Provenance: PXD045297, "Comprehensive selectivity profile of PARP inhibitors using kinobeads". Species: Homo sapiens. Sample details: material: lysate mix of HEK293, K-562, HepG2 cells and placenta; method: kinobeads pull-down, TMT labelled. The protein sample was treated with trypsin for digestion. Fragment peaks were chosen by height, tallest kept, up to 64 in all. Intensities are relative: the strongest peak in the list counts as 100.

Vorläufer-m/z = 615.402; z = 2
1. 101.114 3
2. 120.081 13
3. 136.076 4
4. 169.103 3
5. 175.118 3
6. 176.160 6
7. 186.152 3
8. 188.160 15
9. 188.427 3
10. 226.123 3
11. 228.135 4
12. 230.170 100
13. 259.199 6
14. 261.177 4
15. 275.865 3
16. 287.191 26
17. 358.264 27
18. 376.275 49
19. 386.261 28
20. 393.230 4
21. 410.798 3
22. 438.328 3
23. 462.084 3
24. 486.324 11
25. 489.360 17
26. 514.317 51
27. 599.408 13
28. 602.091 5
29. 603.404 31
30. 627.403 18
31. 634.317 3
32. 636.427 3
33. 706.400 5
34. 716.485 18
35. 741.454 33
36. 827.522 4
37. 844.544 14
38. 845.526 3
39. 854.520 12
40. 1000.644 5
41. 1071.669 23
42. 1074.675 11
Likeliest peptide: [TMT6plex]-GVQINIK[TMT6plex]
Reliability: 0.99
Competing matches: -
Modified residues: a TMT 6/10/11-plex tag on the N-terminus and a TMT 6/10/11-plex tag on K7; Chemical formula: C50[13C]8H102N12[15N]2O14; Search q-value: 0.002; Organism: Homo sapiens; Observed mass: 1228.789 Da; Residues whose order the peaks leave open: none
What each peak is: 228.14 = int(VQ); 230.17 = cleaved tag; 259.20 = a1; 287.19 = b1; 358.26 = a2; 376.28 = y1; 386.26 = b2; 486.32 = a3; 489.36 = y2; 514.32 = b3; 599.41 = a4; 603.40 = y3; 627.40 = b4; 716.49 = y4; 741.45 = b5; 827.52 = y5-NH3; 844.54 = y5; 854.52 = b6